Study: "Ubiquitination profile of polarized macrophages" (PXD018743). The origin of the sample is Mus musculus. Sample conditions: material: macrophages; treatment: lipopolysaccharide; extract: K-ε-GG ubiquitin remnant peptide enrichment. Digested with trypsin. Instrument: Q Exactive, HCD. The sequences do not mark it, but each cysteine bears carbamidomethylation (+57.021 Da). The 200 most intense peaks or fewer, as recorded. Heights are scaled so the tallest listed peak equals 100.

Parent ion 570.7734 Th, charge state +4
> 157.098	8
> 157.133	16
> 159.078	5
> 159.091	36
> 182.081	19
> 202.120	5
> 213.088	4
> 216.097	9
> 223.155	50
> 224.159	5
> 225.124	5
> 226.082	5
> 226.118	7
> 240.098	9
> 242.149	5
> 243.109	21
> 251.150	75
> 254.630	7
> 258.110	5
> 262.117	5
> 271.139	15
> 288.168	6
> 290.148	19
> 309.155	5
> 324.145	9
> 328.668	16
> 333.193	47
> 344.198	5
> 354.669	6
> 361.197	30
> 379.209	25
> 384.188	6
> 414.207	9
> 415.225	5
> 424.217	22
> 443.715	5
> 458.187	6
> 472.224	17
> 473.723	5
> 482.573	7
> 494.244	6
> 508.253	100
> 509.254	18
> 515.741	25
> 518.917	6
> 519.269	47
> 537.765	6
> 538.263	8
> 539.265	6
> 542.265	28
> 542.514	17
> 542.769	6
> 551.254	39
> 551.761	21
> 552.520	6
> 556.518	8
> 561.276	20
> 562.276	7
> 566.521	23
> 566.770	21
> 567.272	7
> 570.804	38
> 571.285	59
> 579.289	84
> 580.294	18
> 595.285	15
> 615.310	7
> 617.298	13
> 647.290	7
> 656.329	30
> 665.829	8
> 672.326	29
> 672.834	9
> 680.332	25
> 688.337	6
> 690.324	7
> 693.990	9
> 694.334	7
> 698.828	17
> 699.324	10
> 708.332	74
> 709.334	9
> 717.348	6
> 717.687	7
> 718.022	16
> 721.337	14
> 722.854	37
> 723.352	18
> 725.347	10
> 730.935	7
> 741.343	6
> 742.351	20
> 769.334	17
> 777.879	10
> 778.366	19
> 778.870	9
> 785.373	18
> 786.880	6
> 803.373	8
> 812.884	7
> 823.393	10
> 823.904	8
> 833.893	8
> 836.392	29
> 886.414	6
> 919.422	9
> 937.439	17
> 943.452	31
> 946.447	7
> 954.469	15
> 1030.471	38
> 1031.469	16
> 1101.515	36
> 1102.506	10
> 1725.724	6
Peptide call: HLQEAEQTK(+114.04)ASGTEHWWK [near certain, 99%]
Formula: C100H146N30O32
Theoretical neutral mass: 2279.0719 Da
Precursor error: -3.3 ppm
Intensity explained: 69%
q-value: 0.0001
Protein match: Importin-9 (Ipo9, Q91YE6)
Residues: 428-445
Taxon: Mus musculus
Order not shown by the fragments: H1-L2, W17-K18
Peaks accounted for: 159.078 = int AS | 159.091 = Imm-W | 216.097 = int ASG | 223.155 = a(2) | 224.159 = a(2) 13C | 240.098 = int QE-H2O | 242.149 = int LQ | 251.150 = b(2) | 254.630 = b(4)++ | 258.110 = int QE | 290.148 = b(5)++ | 324.145 = int HW | 328.668 = y(4)++ | 333.193 = y(2) | 354.669 = b(6)++ | 361.197 = b(3)-H2O | 379.209 = b(3) | 384.188 = y(5)-H2O++ | 443.715 = y(6)++ | 458.187 = int QEAE | 472.224 = y(7)++ | 508.253 = b(4) | 509.254 = b(4) 13C | 515.741 = y(8)++ | 519.269 = y(3) | 542.265 = b(14)+++ | 551.254 = y(9)++ | 551.761 = y(9)++ 13C | 561.276 = b(5)-H2O | 562.276 = b(5)-H2O 13C | 566.521 = parent-NH3++++ | 566.770 = parent-NH3++++ 13C | 579.289 = b(5) | 580.294 = b(5) 13C | 617.298 = b(10)-NH3++ | 656.329 = y(4) | 672.326 = y(10)++ | 672.834 = y(10)++ 13C | 680.332 = a(6) | 690.324 = b(6)-H2O | 708.332 = b(6) | 709.334 = b(6) 13C | 722.854 = y(11)++ | 723.352 = y(11)++ 13C | 777.879 = y(12)-H2O++ | 778.366 = y(12)-NH3++ | 778.870 = y(12)-NH3++ 13C | 785.373 = y(5) | 786.880 = y(12)++ | 812.884 = b(14)++ | 836.392 = b(7) | 886.414 = y(6) | 919.422 = b(8)-H2O | 937.439 = b(8) | 943.452 = y(7) | 1030.471 = y(8) | 1031.469 = y(8) 13C | 1101.515 = y(9)